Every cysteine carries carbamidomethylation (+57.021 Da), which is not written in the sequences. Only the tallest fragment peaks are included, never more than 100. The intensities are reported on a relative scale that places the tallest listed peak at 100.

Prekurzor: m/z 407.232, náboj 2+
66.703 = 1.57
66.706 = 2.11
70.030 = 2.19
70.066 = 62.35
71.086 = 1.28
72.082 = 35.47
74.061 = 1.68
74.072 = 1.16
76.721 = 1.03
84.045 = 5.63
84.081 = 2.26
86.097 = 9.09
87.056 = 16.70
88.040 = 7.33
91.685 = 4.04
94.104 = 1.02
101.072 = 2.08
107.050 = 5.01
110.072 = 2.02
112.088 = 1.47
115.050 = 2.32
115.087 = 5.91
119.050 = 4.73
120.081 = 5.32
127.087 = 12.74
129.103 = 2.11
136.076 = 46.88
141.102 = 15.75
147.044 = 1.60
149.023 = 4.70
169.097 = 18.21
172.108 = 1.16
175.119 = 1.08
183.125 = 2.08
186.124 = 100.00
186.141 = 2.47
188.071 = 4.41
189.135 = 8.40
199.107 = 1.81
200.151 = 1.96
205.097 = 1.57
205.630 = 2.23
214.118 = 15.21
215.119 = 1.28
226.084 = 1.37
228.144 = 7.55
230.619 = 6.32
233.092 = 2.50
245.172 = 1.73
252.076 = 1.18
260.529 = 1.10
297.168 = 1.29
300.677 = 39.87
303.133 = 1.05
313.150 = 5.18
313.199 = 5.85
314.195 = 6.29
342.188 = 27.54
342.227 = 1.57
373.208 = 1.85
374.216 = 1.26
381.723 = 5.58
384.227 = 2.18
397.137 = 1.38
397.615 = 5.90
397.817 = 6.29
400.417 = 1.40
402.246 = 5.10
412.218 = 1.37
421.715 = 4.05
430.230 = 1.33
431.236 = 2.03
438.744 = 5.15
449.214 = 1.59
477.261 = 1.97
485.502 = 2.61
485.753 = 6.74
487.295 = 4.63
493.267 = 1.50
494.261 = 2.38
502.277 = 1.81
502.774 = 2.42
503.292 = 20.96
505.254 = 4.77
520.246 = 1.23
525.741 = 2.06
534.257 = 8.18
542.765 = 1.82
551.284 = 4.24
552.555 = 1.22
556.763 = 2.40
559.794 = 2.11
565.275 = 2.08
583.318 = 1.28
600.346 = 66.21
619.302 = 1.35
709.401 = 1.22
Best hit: KGPENLR
Assignment confidence: tentative, 45%
Precursor neutral mass: 812.449 Da
Marked peaks:
ion	m/z
Imm-P	70.066
Imm-E-H2O	84.045
Imm-K-NH3	84.081
Imm-L/I	86.097
Imm-N	87.056
Imm-R-NH3	112.088
b2-NH3	169.097
y1	175.119
b2	186.124
a4	384.227
y3	402.246
b4	412.218

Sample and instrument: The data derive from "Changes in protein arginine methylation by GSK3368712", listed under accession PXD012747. The sample under study is from Homo sapiens. Proteolysis: trypsin. Ions fragmented via HCD.